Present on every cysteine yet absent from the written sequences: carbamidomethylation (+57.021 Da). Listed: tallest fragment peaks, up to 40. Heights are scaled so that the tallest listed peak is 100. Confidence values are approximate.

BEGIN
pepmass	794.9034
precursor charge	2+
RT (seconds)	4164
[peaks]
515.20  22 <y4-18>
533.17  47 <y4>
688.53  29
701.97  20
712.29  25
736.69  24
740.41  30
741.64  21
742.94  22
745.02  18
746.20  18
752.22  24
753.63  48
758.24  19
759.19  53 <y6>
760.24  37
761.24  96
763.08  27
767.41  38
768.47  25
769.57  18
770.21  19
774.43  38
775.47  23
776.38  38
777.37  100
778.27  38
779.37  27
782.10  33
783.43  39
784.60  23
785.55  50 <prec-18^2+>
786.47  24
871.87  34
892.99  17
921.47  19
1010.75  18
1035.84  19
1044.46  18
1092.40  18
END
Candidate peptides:
#1 EMALTGLNLLNDER	60%
#2 AFEGLPRGGGGGRGSGR via the M+1 peak	10%
Observed mass: 1587.792 Da

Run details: The protease used was trypsin. Fragmented using CID. Fragment tolerance: 0.5 m/z.